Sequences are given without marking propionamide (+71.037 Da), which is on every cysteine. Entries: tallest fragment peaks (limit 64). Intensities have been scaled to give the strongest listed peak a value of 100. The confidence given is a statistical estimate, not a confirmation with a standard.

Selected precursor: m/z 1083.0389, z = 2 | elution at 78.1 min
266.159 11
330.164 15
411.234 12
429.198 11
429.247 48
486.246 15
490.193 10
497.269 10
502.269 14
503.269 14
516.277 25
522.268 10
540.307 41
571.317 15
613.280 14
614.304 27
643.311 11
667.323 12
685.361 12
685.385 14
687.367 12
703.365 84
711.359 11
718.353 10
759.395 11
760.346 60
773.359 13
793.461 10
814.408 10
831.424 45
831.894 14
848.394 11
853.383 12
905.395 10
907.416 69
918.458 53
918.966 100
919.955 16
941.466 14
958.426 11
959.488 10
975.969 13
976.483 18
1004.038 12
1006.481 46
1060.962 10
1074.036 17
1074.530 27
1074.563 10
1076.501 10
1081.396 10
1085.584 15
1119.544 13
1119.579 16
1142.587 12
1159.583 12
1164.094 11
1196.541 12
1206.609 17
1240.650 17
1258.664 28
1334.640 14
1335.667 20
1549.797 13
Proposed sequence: TLDPLYQQSLVFDESPQGK (firm)
Modifications: none
Molecular formula: C97H149N23O33
Explained intensity: 64%
Protein: Regulating synaptic membrane exocytosis protein 1 (RIMS1, Q86UR5)
Residues: 1599-1617
Species: Homo sapiens
Precursor neutral mass: 2164.063 Da
Residues whose order the peaks leave open: T1-L2, P4-L5, D13-E14, P16-K19
Marked peaks: [(429.25, "y4"), (516.28, "y5"), (760.35, "y7"), (907.42, "y8"), (1006.48, "y9"), (1119.58, "y10"), (1206.61, "y11"), (1334.64, "y12"), (918.46, "y16++"), (975.97, "y17++"), (330.16, "b3"), (540.31, "b5"), (703.37, "b6"), (831.42, "b7"), (959.49, "b8"), (1159.58, "b10"), (1258.66, "b11"), (411.23, "y4-H2O"), (685.36, "b6-H2O"), (814.41, "b7-NH3"), (941.47, "b8-H2O"), (1142.59, "b10-NH3"), (1240.65, "b11-H2O"), (1074.04, "precursor-H2O++"), (1074.53, "precursor-NH3++"), (502.27, "int. PLYQ"), (918.97, "y16++ isotope")]

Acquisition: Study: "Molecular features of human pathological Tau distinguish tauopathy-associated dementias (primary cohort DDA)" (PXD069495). Source organism: Homo sapiens. Recorded for this sample: material: cerebral cortex; clinical group: Alzheimer disease; extract: sarkosyl-insoluble fraction. Proteins were proteolysed with trypsin. Spectra from timsTOF Pro.